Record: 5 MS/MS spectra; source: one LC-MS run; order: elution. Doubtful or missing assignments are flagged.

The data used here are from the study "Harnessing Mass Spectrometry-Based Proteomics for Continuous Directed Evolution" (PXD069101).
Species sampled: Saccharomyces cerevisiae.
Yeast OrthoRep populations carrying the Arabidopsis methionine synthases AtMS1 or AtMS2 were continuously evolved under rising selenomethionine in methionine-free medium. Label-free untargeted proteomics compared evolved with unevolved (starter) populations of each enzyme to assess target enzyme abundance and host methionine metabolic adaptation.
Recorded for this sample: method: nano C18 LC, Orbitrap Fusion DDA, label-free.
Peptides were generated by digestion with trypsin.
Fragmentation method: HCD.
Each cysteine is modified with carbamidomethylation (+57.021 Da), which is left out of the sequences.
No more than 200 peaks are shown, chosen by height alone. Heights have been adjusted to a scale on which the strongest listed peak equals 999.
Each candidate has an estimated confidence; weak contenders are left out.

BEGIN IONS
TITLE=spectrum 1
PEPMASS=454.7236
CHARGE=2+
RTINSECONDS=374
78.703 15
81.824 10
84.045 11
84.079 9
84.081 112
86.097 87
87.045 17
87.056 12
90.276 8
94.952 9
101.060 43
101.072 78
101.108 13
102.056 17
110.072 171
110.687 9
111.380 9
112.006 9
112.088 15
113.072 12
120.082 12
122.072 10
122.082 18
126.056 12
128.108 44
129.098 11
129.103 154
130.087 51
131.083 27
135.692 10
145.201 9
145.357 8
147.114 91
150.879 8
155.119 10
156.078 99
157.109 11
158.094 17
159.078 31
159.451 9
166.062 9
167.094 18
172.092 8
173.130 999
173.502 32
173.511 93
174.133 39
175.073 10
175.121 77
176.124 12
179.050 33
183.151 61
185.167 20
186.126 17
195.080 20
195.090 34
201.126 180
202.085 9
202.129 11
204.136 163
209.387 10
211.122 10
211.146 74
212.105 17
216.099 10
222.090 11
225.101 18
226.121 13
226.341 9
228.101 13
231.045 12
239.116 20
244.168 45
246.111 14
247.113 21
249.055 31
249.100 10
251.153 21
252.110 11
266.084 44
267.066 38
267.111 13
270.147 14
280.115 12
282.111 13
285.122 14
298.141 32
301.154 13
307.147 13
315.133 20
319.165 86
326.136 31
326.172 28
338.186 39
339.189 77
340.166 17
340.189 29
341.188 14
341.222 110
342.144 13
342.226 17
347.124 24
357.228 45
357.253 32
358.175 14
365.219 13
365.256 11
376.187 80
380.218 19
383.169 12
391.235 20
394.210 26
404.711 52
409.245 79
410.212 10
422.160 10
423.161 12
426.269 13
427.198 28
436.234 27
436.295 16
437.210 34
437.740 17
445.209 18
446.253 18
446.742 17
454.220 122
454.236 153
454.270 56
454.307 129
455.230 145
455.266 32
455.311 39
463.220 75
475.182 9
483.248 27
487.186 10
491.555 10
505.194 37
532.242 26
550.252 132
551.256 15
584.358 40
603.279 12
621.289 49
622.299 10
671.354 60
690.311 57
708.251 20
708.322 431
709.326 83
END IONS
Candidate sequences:
#1 TVSASSGN(deam)GK (very high)
Molecular formula: C35H61N11O17; Matched intensity: 46%; Bond coverage: 8 of 9; Observed mass: 907.433 Da
Assigned peaks:
ion	m/z
imm K-17	84.081
imm K	101.108
y1-18	129.103
y1-17	130.087
internal-SA-28	131.083
y1	147.114
internal-SA	159.078
a2	173.130
a2 iso1	174.133
internal-SS	175.073
y2-18	186.126
b2	201.126
b2 iso1	202.129
y2	204.136
internal-SAS-18	228.101
internal-SAS	246.111
b3-18	270.147
y3-18	301.154
y3	319.165
b4-18	341.188
internal-SSGN(deam)	347.124
y4-18	358.175
y4	376.187
y5-18	445.209
y5	463.220
y6-18	532.242
y6	550.252
y6 iso1	551.256
y7-18	603.279
y7	621.289
y8-18	690.311
y8	708.322
y8 iso1	709.326

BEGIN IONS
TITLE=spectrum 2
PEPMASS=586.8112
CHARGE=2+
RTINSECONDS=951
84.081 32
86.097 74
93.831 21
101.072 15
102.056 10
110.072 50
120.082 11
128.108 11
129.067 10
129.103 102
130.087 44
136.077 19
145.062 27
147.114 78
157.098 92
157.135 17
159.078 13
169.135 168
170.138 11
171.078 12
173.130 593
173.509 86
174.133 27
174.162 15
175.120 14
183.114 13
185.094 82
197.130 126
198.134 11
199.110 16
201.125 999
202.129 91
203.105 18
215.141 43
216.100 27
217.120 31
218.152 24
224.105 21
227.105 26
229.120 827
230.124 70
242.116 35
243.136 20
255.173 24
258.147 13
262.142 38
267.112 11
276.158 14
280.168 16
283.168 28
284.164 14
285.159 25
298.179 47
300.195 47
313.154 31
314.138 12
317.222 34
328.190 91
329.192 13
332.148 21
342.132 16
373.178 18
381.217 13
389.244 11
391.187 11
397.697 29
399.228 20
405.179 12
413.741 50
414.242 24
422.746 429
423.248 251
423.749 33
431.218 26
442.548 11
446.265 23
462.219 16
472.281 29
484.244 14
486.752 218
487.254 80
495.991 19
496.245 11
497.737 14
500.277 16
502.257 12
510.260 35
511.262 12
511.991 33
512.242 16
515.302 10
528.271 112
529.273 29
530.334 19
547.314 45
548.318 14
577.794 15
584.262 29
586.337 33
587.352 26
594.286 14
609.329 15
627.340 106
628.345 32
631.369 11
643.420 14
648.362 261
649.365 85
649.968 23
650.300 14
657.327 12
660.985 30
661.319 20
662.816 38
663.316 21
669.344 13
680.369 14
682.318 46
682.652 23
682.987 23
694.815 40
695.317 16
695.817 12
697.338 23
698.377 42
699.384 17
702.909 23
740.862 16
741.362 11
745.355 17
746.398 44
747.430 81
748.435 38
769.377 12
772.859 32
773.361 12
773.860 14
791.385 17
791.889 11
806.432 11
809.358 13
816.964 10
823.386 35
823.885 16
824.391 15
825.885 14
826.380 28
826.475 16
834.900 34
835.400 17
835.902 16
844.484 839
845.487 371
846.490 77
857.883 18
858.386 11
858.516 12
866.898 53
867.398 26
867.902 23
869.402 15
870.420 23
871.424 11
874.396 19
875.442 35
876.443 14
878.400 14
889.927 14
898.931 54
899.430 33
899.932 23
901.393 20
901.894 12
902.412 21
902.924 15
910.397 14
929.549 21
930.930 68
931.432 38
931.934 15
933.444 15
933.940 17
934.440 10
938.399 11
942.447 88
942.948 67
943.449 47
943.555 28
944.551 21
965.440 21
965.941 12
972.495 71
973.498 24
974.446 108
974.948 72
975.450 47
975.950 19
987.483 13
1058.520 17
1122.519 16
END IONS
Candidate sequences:
#1 SLPEDELIEK (very low)
Observed mass: 1171.608 Da
Assigned peaks:
ion	m/z
imm K-17	84.081
imm L/I	86.097
imm E	102.056
y1-18	129.103
y1-17	130.087
y1	147.114
a2	173.130
a2 iso1	174.133
b2-18	183.114
b2	201.125
b2 iso1	202.129
y2-18	258.147
y2	276.158
b3-18	280.168
b3	298.179
internal-PED	342.132
y3	389.244
y8^2+	486.752
y8^2+ iso1	487.254
internal-PEDEL	584.262
y5	631.369
y6	746.398
y7	875.442
y7 iso1	876.443
y8	972.495
y8 iso1	973.498

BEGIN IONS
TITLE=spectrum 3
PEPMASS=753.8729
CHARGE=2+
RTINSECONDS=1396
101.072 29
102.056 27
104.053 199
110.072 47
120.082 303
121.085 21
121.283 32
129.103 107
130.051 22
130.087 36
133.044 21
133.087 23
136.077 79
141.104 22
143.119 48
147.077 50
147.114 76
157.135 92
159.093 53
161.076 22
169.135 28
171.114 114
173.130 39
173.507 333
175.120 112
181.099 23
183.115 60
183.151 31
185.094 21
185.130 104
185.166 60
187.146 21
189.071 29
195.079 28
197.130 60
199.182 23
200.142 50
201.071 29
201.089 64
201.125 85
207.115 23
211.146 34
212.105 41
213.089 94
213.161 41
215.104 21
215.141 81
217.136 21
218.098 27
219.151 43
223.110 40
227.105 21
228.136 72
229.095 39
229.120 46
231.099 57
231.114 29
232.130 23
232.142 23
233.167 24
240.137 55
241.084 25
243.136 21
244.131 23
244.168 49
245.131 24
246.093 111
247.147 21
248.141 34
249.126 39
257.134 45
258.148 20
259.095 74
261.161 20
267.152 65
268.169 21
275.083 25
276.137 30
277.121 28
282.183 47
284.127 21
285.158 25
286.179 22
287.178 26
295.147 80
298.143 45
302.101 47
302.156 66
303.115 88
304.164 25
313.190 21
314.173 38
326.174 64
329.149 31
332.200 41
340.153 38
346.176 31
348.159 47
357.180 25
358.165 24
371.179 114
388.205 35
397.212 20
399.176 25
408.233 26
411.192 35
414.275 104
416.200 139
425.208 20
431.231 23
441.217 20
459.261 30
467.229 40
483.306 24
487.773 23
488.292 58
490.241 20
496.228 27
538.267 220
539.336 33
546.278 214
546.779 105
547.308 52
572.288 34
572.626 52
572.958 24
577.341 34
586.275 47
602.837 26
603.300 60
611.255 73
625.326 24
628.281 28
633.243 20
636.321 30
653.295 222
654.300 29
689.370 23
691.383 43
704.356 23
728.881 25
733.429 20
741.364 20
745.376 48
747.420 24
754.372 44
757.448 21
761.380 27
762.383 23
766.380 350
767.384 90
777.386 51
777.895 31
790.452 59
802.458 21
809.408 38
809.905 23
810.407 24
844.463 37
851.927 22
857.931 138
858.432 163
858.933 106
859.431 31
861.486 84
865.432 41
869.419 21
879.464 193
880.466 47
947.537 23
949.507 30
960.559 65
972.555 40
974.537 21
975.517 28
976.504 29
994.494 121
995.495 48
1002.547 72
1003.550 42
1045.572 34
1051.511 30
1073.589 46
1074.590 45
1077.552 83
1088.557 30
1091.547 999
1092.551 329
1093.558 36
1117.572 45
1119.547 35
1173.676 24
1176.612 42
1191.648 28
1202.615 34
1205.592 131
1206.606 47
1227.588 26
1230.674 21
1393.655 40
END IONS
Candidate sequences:
#1 LGMNPDILDAYER (very high)
Molecular formula: C65H103N17O22S; Matched intensity: 39%; Bond coverage: 12 of 12; Observed mass: 1505.731 Da
Assigned peaks:
ion	m/z
imm E	102.056
imm M	104.053
imm Y	136.077
a2	143.119
b2	171.114
y1	175.120
b3	302.156
internal-GMN	303.115
y2	304.164
internal-PDI	326.174
a4	388.205
b4-17	399.176
b4	416.200
y7-18^2+	431.231
y3	467.229
b5-17	496.228
y4	538.267
y9^2+	546.278
y9^2+ iso1	546.779
y10^2+	603.300
b6-17	611.255
internal-PDILDA	625.326
b6	628.281
y5	653.295
y5 iso1	654.300
b7	741.364
y6	766.380
y6 iso1	767.384
y7	879.464
y7 iso1	880.466
y8	994.494
y8 iso1	995.495
y9	1091.547
y9 iso1	1092.551
y9 iso2	1093.558
y10	1205.592
y12	1393.655

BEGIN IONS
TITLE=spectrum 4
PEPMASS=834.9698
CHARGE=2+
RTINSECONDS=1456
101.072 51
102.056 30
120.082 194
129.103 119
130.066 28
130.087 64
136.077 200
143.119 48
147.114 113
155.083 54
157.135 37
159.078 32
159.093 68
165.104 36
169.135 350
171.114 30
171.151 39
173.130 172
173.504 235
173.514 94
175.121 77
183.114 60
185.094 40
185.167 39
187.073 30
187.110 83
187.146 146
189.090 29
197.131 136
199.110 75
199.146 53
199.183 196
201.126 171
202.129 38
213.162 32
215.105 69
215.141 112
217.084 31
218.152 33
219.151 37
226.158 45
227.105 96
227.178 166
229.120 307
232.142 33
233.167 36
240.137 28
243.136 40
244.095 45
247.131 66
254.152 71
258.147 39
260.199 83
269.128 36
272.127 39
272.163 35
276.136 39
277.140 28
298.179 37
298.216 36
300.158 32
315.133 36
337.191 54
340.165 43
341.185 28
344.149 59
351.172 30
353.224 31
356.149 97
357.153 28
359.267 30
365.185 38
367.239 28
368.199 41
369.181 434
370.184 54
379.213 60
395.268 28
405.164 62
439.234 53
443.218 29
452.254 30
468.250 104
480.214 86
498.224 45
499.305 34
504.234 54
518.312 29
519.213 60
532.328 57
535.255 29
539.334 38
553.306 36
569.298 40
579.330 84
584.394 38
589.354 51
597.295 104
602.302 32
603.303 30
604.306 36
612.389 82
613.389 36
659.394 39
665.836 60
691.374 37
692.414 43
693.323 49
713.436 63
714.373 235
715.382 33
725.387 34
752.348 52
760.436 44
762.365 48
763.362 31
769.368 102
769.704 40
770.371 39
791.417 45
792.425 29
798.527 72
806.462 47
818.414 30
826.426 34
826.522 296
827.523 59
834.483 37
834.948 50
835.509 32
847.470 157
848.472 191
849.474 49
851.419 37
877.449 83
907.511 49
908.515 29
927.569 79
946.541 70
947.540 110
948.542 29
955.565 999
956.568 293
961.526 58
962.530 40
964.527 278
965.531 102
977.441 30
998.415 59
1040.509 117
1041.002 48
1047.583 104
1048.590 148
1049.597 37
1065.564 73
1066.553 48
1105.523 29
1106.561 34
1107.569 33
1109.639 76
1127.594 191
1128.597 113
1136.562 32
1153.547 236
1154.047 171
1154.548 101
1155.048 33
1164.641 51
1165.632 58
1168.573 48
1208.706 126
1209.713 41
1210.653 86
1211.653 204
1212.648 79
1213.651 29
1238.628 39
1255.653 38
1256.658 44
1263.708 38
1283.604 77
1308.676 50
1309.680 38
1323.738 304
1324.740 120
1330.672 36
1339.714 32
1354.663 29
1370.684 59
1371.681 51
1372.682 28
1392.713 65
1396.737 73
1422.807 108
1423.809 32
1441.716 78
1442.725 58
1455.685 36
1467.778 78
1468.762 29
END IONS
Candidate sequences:
#1 RITQITIEPGVDVEV (very high)
Molecular formula: C73H125N19O25; Matched intensity: 29%; Bond coverage: 9 of 14; Observed mass: 1667.925 Da
Assigned peaks:
ion	m/z
imm Q	101.072
imm E	102.056
y2-18	229.120
y2	247.131
internal-PGV	254.152
internal-GVD	272.127
internal-DVE	344.149
internal-PGVD	369.181
internal-PGVD iso1	370.184
y4-18	443.218
internal-PGVDV	468.250
b4	499.305
a5	584.394
internal-PGVDVE	597.295
b5	612.389
b5 iso1	613.389
b6	713.436
y7	714.373
y7 iso1	715.382
a7	798.527
b7	826.522
b7 iso1	827.523
a8	927.569
b8	955.565
b8 iso1	956.568
b10	1109.639
b11	1208.706
b11 iso1	1209.713
b12	1323.738
b12 iso1	1324.740
b13	1422.807
b13 iso1	1423.809

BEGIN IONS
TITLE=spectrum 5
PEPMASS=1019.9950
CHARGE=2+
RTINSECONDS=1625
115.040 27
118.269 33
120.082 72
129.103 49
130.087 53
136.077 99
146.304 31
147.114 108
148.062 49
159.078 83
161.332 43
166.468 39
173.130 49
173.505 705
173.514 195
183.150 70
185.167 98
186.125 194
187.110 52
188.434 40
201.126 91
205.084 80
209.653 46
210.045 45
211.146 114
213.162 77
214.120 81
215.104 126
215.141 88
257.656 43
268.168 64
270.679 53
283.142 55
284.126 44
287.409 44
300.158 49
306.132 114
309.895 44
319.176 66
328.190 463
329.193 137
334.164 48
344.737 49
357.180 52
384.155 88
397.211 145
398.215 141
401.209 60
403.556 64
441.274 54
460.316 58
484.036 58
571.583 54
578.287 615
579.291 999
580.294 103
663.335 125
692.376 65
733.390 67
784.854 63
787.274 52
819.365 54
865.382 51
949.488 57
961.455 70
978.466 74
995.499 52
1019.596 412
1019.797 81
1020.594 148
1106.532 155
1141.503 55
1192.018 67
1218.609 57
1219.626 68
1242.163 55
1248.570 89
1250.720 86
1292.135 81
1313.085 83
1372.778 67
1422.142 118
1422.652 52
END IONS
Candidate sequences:
#1 IVTEDCFLQIDQSAITGE (high)
Molecular formula: C87H139N21O33S; Matched intensity: 10%; Bond coverage: 8 of 17; Observed mass: 2037.975 Da
Assigned peaks:
ion	m/z
imm F	120.082
y1	148.062
a2	185.167
y2	205.084
b2	213.162
y3	306.132
y4-18	401.209
b7	865.382
b8	978.466
b9	1106.532
b10	1219.626